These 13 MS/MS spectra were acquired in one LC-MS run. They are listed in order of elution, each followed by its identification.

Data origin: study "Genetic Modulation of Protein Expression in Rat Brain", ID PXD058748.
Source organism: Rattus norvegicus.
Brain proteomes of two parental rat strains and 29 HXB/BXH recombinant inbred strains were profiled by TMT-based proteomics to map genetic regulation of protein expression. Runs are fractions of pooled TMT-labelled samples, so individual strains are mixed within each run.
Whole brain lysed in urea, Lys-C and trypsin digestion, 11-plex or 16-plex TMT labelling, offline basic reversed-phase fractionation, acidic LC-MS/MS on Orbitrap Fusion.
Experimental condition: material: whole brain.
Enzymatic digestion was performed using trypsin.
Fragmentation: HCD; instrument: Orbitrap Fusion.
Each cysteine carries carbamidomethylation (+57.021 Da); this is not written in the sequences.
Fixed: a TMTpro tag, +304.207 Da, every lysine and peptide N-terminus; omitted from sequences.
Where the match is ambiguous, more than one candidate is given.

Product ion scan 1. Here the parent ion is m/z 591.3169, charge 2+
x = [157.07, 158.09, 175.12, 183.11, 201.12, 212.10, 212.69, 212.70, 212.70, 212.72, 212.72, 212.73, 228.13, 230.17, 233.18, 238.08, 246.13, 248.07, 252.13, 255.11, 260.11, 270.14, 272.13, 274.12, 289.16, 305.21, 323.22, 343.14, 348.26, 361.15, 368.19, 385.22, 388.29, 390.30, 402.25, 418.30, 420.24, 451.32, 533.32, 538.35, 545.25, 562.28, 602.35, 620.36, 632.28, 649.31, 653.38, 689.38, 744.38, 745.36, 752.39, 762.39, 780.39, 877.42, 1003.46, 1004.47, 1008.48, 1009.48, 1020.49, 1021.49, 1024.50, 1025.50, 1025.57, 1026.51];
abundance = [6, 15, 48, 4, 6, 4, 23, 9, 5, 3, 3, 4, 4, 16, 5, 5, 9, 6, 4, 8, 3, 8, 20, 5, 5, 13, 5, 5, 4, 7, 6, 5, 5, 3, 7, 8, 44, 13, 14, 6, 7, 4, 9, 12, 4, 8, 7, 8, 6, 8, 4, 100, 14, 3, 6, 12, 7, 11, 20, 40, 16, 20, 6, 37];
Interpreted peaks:
175.12: y1 +R
289.16: y2 +N
402.25: y3 +L
562.28: y4 +C
649.31: y5 +S
762.39: y6 +I
420.24: b1 +D
533.32: b2 +I
620.36: b3 +S
780.39: b4 +C
158.09: y1-NH3
272.13: y2-NH3
385.22: y3-NH3
545.25: y4-NH3
632.28: y5-NH3
744.38: y6-H2O
745.36: y6-NH3
602.35: b3-H2O
752.39: a4
183.11: int(IS-H2O)
201.12: int(IS)
228.13: int(LN)
246.13: int(CL-CO)
248.07: int(SC)
274.12: int(CL)
343.14: int(ISC-H2O)
361.15: int(ISC)
305.21: whole tag
Top candidate: DISCLNR
Estimated probability: 99%

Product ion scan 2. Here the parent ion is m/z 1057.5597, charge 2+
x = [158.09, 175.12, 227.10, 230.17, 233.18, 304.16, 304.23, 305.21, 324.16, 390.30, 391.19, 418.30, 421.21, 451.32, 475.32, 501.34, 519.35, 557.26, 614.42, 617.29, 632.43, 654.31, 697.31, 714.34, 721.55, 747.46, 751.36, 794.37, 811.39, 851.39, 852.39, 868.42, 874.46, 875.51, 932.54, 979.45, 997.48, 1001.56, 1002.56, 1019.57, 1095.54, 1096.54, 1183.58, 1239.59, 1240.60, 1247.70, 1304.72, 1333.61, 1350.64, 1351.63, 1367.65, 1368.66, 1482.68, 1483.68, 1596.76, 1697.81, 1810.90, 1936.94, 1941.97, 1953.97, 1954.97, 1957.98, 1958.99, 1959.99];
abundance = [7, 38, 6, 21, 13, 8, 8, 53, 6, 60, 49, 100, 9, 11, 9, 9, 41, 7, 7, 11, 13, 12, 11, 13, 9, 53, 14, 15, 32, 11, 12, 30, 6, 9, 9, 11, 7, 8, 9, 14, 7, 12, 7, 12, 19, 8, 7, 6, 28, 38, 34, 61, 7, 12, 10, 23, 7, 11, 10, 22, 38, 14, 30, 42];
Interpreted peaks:
175.12: y1 +R
304.16: y2 +E
391.19: y3 +S
617.29: y5 +PE
714.34: y6 +P
811.39: y7 +P
868.42: y8 +G
1095.54: y10 +VQ
1239.59: y12 +GS
1367.65: y13 +Q
1482.68: y14 +D
418.30: b1 +L
519.35: b2 +T
632.43: b3 +L
747.46: b4 +D
875.51: b5 +Q
932.54: b6 +G
1019.57: b7 +S
158.09: y1-NH3
697.31: y6-NH3
794.37: y7-NH3
851.39: y8-NH3
979.45: y9-NH3
1350.64: y13-NH3
501.34: b2-H2O
614.42: b3-H2O
1001.56: b7-H2O
390.30: a1
227.10: int(PE)
324.16: int(PPE)
421.21: int(PPPE)
305.21: whole tag
852.39: y8-NH3 13C
1002.56: b7-H2O 13C
1351.63: y13-NH3 13C
Top candidate: LTLDQGSVQGPPPESER
Estimated probability: 99%

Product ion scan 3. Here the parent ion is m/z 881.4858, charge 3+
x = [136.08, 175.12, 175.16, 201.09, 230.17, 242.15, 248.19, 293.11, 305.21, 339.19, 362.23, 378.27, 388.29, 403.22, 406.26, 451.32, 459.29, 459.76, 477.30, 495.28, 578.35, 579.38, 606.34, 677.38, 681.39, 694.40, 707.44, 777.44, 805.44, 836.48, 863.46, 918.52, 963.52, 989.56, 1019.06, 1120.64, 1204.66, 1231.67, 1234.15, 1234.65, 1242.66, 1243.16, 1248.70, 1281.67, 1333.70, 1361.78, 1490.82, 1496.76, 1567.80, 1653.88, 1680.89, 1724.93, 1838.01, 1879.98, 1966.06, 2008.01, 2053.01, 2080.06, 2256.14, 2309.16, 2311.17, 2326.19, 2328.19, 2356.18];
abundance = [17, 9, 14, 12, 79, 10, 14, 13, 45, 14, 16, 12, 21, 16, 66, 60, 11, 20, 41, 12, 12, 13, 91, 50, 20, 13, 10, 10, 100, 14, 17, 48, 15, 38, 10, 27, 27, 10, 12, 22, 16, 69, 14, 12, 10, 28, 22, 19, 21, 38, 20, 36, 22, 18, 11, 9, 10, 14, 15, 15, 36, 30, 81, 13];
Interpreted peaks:
451.32: y1 +K
579.38: y2 +Q
707.44: y3 +Q
836.48: y4 +E
1120.64: y7 +GAR
1248.70: y8 +Q
1361.78: y9 +L
681.39: y9(2+)
1490.82: y10 +E
1653.88: y11 +Y
1724.93: y12 +A
1838.01: y13 +L
1966.06: y14 +Q
1019.06: y15(2+) +A
406.26: b1 +T
477.30: b2 +A
606.34: b3 +E
677.38: b4 +A
805.44: b5 +Q
918.52: b6 +L
989.56: b7 +A
1281.67: b9 +YE
1231.67: y8-NH3
459.29: b2-H2O
378.27: a1
578.35: a3
777.44: a5
201.09: int(AE)
242.15: int(QL)
293.11: int(YE)
136.08: Imm-Y
305.21: whole tag
Top candidate: TAEAQLAYELQGAREQQK
Estimated probability: 99%

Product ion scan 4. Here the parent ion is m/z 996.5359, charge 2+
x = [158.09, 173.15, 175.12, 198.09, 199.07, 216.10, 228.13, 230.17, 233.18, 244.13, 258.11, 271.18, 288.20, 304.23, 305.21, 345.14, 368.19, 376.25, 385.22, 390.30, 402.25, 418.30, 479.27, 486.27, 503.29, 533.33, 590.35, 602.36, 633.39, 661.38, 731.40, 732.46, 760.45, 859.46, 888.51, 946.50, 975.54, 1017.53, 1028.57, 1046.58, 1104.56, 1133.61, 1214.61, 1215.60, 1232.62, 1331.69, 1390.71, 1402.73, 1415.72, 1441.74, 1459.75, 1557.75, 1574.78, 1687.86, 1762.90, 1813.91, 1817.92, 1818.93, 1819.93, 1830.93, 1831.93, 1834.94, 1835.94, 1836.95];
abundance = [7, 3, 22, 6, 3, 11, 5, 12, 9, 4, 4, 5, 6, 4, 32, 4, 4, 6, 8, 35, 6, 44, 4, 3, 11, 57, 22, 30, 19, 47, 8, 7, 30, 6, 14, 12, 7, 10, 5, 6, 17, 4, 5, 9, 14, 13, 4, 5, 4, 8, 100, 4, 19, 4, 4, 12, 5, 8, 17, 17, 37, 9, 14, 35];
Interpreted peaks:
175.12: y1 +R
288.20: y2 +L
402.25: y3 +N
503.29: y4 +T
602.36: y5 +V
731.40: y6 +E
859.46: y7 +Q
946.50: y8 +S
1017.53: y9 +A
1104.56: y10 +S
1232.62: y11 +Q
1331.69: y12 +V
1402.73: y13 +A
1459.75: y14 +G
1574.78: y15 +D
418.30: b1 +I
533.33: b2 +D
590.35: b3 +G
661.38: b4 +A
760.45: b5 +V
888.51: b6 +Q
975.54: b7 +S
1046.58: b8 +A
1133.61: b9 +S
1390.71: b11 +QE
158.09: y1-NH3
271.18: y2-NH3
385.22: y3-NH3
486.27: y4-NH3
1214.61: y11-H2O
1215.60: y11-NH3
1441.74: y14-H2O
1557.75: y15-NH3
1028.57: b8-H2O
1687.86: b14-NH3
390.30: a1
633.39: a4
732.46: a5
198.09: int(QS-H2O)
216.10: int(QS)
228.13: int(VQ)
258.11: int(QE)
345.14: int(SQE)
305.21: whole tag
Top candidate: IDGAVQSASQEVTNLR
Estimated probability: 99%

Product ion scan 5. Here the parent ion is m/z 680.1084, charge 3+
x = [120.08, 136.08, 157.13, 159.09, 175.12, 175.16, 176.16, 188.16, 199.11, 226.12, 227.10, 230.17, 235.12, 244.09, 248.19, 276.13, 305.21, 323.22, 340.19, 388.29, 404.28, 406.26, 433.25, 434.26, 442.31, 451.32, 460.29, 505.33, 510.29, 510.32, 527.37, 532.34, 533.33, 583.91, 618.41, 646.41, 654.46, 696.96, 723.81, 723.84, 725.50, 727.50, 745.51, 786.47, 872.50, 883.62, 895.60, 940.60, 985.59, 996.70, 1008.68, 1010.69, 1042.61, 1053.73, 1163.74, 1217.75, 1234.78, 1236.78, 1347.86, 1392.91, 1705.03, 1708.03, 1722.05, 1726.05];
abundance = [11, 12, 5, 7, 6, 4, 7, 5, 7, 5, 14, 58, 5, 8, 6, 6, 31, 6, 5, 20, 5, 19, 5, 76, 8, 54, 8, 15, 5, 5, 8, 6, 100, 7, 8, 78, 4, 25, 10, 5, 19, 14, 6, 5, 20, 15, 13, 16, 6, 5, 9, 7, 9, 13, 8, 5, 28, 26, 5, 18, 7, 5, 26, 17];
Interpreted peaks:
451.32: y1 +K
883.62: y2 +K
442.31: y2(2+)
996.70: y3 +I
1053.73: y4 +G
527.37: y4(2+)
583.91: y5(2+) +L
1392.91: y7 +PE
696.96: y7(2+)
434.26: b1 +E
533.33: b2 +V
646.41: b3 +L
872.50: b5 +PE
985.59: b6 +L
1042.61: b7 +G
406.26: a1
505.33: a2
618.41: a3
199.11: int(PE-CO)
227.10: int(PE)
340.19: int(LPE)
510.29: int(PELGI)
305.21: whole tag
Top candidate: EVLPELGIKK
Estimated probability: 99%

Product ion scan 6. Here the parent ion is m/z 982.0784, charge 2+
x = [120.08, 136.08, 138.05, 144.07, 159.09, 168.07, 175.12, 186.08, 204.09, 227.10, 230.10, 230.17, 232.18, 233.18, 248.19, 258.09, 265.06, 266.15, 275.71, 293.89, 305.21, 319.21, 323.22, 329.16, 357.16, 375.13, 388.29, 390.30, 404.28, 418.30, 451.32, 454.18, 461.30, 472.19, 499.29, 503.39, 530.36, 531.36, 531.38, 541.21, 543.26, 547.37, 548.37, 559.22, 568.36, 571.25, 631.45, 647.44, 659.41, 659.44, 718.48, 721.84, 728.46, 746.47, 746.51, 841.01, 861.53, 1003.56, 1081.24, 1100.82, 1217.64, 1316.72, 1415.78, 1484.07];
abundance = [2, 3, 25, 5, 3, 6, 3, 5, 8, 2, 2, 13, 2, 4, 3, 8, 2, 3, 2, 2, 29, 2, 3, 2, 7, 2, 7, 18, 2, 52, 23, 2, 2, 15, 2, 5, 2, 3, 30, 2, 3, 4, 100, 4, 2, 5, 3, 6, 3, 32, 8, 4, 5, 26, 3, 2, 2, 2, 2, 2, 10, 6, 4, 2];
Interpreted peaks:
451.32: y1 +K
548.37: y2 +P
647.44: y3 +V
746.51: y4 +V
861.53: y5 +D
418.30: b1 +L
531.38: b2 +L
659.44: b3 +Q
746.47: b4 +S
1003.56: b6 +PC
1217.64: b8 +VD
1316.72: b9 +V
1415.78: b10 +V
530.36: y2-H2O
728.46: b4-H2O
390.30: a1
503.39: a2
631.45: a3
718.48: a4
230.10: int(PC-CO)
258.09: int(PC)
357.16: int(PCV)
375.13: int(CVD)
472.19: int(PCVD)
571.25: int(PCVDV)
305.21: whole tag
Top candidate: LLQSPCVDVVPK
Estimated probability: 99%

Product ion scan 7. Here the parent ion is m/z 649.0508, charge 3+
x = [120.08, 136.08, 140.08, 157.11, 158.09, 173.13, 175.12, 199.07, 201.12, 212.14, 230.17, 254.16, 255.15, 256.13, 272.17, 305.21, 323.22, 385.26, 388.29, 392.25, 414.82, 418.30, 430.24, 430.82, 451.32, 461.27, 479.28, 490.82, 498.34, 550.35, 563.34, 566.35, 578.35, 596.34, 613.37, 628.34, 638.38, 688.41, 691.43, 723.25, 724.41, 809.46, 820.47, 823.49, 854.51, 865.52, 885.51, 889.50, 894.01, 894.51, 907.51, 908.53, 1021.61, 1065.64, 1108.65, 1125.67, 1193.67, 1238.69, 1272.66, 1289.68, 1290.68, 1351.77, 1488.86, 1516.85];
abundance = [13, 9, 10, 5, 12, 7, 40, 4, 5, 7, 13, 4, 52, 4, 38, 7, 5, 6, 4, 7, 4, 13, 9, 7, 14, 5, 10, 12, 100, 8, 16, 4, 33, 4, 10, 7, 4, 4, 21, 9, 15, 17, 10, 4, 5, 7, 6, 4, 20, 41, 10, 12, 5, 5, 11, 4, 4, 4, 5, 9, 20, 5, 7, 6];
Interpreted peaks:
175.12: y1 +R
272.17: y2 +P
385.26: y3 +L
498.34: y4 +L
613.37: y5 +D
1125.67: y10
563.34: y10(2+)
392.25: b1 +S
479.28: b2 +S
578.35: b3 +V
691.43: b4 +L
820.47: b5 +E
907.51: b6 +S
724.41: b11(2+)
157.11: y1-H2O
158.09: y1-NH3
254.16: y2-H2O
255.15: y2-NH3
596.34: y5-NH3
809.46: y7-NH3
908.53: y8-NH3
1021.61: y9-NH3
1108.65: y10-NH3
461.27: b2-H2O
889.50: b6-H2O
550.35: a3
173.13: int(SL-CO)
201.12: int(SL)
305.21: whole tag
Top candidate: SSVLESLVGRDLLPR
Estimated probability: 99%

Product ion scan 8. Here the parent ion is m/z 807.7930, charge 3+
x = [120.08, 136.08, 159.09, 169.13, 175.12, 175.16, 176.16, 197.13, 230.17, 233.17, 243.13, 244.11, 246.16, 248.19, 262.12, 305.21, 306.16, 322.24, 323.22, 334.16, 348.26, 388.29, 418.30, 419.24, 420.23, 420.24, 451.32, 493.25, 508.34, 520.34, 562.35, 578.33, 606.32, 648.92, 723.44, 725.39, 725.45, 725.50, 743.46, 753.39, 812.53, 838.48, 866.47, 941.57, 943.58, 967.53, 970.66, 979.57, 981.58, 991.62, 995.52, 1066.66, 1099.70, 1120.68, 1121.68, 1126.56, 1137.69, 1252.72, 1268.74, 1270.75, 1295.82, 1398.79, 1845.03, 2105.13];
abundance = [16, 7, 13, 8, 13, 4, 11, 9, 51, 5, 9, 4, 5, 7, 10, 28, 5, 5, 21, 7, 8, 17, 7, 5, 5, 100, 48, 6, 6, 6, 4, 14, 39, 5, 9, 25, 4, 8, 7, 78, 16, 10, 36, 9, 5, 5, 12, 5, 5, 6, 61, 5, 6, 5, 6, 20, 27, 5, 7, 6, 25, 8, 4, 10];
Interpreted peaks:
451.32: y1 +K
970.66: y3 +SK
1099.70: y4 +E
1295.82: y6 +PV
420.24: b1 +D
606.32: b2 +W
753.39: b3 +F
866.47: b4 +I
995.52: b5 +E
1126.56: b6 +M
578.33: a2
725.39: a3
838.48: a4
169.13: int(PV-CO)
197.13: int(PV)
243.13: int(IE)
306.16: int(WF-CO)
334.16: int(WF)
520.34: int(SK)
120.08: Imm-F
159.09: Imm-W
305.21: whole tag
Top candidate: DWFIEMPVESKK
Estimated probability: 99%

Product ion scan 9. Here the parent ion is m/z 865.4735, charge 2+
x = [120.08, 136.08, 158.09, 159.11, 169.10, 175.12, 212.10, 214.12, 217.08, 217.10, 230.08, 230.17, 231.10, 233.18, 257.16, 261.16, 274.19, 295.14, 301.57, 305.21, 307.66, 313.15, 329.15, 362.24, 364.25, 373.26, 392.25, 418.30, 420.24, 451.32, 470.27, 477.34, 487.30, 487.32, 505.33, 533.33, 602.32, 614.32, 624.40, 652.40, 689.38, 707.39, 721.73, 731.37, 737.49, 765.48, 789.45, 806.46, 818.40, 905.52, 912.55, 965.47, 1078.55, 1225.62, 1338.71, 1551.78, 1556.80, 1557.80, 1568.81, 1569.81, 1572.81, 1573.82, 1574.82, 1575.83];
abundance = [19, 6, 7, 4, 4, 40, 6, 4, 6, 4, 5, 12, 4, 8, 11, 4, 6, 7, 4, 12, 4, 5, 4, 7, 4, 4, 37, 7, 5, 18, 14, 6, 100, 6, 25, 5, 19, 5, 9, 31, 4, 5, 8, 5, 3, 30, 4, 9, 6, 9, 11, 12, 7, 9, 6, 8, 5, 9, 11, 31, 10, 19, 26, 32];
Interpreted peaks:
175.12: y1 +R
274.19: y2 +V
373.26: y3 +V
487.30: y4 +N
602.32: y5 +D
731.37: y6 +E
818.40: y7 +S
965.47: y8 +F
1078.55: y9 +L
1225.62: y10 +F
1338.71: y11 +L
392.25: b1 +S
505.33: b2 +L
652.40: b3 +F
765.48: b4 +L
912.55: b5 +F
158.09: y1-NH3
257.16: y2-NH3
470.27: y4-NH3
487.32: b2-H2O
364.25: a1
477.34: a2
624.40: a3
737.49: a4
214.12: int(NV)
217.08: int(SE)
230.08: int(DN)
261.16: int(LF)
329.15: int(DNV)
120.08: Imm-F
305.21: whole tag
Top candidate: SLFLFSEDNVVR
Estimated probability: 99%

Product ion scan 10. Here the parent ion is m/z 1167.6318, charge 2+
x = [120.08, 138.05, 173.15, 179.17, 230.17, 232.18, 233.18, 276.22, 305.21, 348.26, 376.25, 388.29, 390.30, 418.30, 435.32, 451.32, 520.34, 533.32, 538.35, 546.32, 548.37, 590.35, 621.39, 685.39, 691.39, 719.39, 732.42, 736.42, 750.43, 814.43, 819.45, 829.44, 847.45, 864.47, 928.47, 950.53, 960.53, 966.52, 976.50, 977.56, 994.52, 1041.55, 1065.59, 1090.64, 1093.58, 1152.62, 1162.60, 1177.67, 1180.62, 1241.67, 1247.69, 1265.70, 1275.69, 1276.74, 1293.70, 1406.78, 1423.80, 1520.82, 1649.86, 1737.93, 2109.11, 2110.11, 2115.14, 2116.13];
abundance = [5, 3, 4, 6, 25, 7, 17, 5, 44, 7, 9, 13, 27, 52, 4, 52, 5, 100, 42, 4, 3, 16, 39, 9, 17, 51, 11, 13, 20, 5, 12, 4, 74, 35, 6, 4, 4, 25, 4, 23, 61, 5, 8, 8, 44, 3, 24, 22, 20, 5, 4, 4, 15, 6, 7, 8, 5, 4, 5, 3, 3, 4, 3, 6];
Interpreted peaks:
451.32: y1 +K
538.35: y2 +S
685.39: y3 +M(+15.99)
814.43: y4 +E
928.47: y5 +N
1041.55: y6 +L
1241.67: y8 +SL
418.30: b1 +L
533.32: b2 +D
590.35: b3 +G
719.39: b4 +E
847.45: b5 +Q
994.52: b6 +F
1093.58: b7 +V
1180.62: b8 +S
1293.70: b9 +L
1406.78: b10 +L
1520.82: b11 +N
1649.86: b12 +E
520.34: y2-H2O
621.39: y3-CH4SO
750.43: y4-CH4SO
864.47: y5-CH4SO
977.56: y6-CH4SO
1090.64: y7-CH4SO
1177.67: y8-CH4SO
1276.74: y9-CH4SO
1423.80: y10-CH4SO
1737.93: y13-CH4SO
829.44: b5-H2O
976.50: b6-H2O
1162.60: b8-H2O
1275.69: b9-H2O
390.30: a1
691.39: a4
819.45: a5
966.52: a6
1065.59: a7
1152.62: a8
1265.70: a9
120.08: Imm-F
305.21: whole tag
Top candidate: LDGEQFVSLLNEM(+15.99)SK
Estimated probability: 99%

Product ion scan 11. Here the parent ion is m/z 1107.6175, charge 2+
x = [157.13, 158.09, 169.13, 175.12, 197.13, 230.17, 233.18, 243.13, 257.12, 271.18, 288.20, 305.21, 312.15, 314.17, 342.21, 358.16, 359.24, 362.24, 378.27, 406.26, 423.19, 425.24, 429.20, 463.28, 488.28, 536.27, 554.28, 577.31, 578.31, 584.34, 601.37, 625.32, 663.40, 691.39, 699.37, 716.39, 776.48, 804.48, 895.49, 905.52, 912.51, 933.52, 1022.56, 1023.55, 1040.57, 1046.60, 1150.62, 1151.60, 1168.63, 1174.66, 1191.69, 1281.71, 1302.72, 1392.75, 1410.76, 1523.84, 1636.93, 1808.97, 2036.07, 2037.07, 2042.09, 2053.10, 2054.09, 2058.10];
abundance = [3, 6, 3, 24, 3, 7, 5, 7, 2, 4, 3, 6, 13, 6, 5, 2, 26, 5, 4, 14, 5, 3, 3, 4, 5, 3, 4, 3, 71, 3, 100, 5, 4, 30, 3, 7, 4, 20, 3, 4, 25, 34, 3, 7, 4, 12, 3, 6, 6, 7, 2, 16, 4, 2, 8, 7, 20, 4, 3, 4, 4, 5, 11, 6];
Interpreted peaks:
175.12: y1 +R
288.20: y2 +L
359.24: y3 +A
488.28: y4 +E
601.37: y5 +L
716.39: y6 +D
912.51: y8 +PV
1040.57: y9 +Q
1168.63: y10 +Q
1281.71: y11 +I
1410.76: y12 +E
1523.84: y13 +L
1636.93: y14 +L
1808.97: y16 +GD
406.26: b1 +T
463.28: b2 +G
578.31: b3 +D
691.39: b4 +L
804.48: b5 +L
933.52: b6 +E
1046.60: b7 +I
1174.66: b8 +Q
1302.72: b9 +Q
158.09: y1-NH3
271.18: y2-NH3
342.21: y3-NH3
584.34: y5-NH3
699.37: y6-NH3
895.49: y8-NH3
1022.56: y9-H2O
1023.55: y9-NH3
1150.62: y10-H2O
1151.60: y10-NH3
1392.75: y12-H2O
378.27: a1
663.40: a4
776.48: a5
905.52: a6
169.13: int(PV-CO)
197.13: int(PV)
243.13: int(LE)
257.12: int(QQ)
312.15: int(PVD)
314.17: int(LEA)
358.16: int(DLE)
425.24: int(PVDL)
429.20: int(DLEA)
554.28: int(PVDLE)
625.32: int(PVDLEA)
305.21: whole tag
Top candidate: TGDLLEIQQPVDLEALR
Estimated probability: 99%

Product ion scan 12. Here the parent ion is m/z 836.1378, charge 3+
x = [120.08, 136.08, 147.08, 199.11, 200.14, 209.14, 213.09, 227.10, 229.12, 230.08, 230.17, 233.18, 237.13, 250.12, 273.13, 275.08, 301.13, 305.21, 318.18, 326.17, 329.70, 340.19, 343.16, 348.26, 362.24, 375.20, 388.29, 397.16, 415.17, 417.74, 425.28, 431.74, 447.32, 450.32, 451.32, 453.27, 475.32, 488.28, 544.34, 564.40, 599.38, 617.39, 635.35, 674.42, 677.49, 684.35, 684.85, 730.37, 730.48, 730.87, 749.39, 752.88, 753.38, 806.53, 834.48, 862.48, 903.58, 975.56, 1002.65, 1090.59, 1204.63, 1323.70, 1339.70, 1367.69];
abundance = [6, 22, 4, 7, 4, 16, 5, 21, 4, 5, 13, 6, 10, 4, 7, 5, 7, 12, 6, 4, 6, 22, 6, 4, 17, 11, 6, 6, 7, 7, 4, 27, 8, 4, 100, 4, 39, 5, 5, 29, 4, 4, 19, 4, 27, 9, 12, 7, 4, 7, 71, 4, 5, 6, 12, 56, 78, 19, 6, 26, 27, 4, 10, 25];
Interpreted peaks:
451.32: y1 +K
564.40: y2 +I
677.49: y3 +L
806.53: y4 +E
903.58: y5 +P
1002.65: y6 +V
362.24: b1 +G
475.32: b2 +I
635.35: b3 +C
749.39: b4 +N
862.48: b5 +L
975.56: b6 +L
1090.59: b7 +D
1204.63: b8 +N
1367.69: b9 +Y
752.88: b10(2+) +H
447.32: a2
834.48: a5
1339.70: a9
199.11: int(PE-CO)
209.14: int(HV-CO)
227.10: int(PE)
229.12: int(LD)
230.08: int(DN)
237.13: int(HV)
273.13: int(YH-CO)
275.08: int(CN)
301.13: int(YH)
326.17: int(VPE)
340.19: int(PEL)
343.16: int(LDN)
415.17: int(NYH)
453.27: int(PELI)
136.08: Imm-Y
305.21: whole tag
753.38: b10(2+) 13C
Top candidate: GICNLLDNYHVPELIK
Estimated probability: 99%

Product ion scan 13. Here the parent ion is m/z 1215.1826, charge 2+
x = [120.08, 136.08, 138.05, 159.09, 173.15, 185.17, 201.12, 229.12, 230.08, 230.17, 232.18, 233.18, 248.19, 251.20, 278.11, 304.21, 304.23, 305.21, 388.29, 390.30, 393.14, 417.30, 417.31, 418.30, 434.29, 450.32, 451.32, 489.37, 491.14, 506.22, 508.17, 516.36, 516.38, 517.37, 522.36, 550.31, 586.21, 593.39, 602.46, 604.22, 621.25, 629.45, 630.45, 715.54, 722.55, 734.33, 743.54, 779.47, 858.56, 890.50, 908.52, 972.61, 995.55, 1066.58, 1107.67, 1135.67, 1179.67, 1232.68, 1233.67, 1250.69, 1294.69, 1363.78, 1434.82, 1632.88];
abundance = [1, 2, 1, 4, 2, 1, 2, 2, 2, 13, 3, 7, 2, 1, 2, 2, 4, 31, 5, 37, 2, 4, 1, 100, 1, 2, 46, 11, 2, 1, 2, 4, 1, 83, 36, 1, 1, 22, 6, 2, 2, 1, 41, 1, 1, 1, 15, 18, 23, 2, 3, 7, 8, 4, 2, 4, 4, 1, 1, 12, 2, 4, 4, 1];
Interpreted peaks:
451.32: y1 +K
522.36: y2 +A
593.39: y3 +A
779.47: y4 +W
908.52: y5 +E
995.55: y6 +S
1066.58: y7 +A
1179.67: y8 +L
1294.69: y9 +D
418.30: b1 +L
517.37: b2 +V
630.45: b3 +I
743.54: b4 +L
858.56: b5 +D
972.61: b6 +N
1135.67: b7 +Y
1250.69: b8 +D
1363.78: b9 +L
1434.82: b10 +A
434.29: y1-NH3
890.50: y5-H2O
1232.68: b8-H2O
1233.67: b8-NH3
1632.88: b12-H2O
390.30: a1
489.37: a2
602.46: a3
715.54: a4
1107.67: a7
201.12: int(LD-CO)
229.12: int(LD)
230.08: int(DN)
278.11: int(NY)
393.14: int(DNY)
506.22: int(LDNY)
508.17: int(DNYD)
136.08: Imm-Y
159.09: Imm-W
305.21: whole tag
Top candidate: LVILDNYDLASEWAAK
Estimated probability: 99%